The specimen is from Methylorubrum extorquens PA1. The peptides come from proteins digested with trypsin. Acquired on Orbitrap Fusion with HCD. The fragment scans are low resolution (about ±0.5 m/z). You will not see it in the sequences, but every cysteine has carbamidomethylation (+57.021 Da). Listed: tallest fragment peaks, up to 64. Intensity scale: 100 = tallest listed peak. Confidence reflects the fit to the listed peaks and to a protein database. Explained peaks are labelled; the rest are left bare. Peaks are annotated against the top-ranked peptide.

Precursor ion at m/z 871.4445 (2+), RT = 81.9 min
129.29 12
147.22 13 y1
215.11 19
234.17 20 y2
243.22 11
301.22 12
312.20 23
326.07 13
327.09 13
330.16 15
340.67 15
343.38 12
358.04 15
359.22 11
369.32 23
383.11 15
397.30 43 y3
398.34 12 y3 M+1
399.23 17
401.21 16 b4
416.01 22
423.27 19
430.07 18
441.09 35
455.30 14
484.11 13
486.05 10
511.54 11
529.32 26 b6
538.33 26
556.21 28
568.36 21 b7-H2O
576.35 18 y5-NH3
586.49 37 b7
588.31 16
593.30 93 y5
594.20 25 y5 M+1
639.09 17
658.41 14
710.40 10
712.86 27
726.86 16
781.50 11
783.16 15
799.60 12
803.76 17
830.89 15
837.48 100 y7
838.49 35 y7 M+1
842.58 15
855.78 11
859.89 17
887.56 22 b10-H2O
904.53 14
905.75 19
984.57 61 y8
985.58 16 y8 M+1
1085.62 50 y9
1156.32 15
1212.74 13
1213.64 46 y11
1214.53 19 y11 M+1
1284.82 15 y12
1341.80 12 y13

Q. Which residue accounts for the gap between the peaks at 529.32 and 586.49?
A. That is a gap of 57.17, so it matches glycine (G) (residue mass 57.02).

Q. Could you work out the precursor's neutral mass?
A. From (m/z − 1.00728) × 2 we get 1740.874 Da.

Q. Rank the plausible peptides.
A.
1) ADITGAGATFPFPVYSK 0.99

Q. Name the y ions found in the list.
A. y1, y2, y3, y5, y7, y8, y9, y11, y12 and y13.

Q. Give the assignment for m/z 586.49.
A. m/z: 586.49 | Ion: b7 | Description: the first 7 residues (ADITGAG), charge 1+

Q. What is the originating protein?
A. Phosphate-binding protein PstS (pstS, A0A2N9AIF1), residues 26 to 42; the same sequence is also encoded elsewhere (other genes: 1).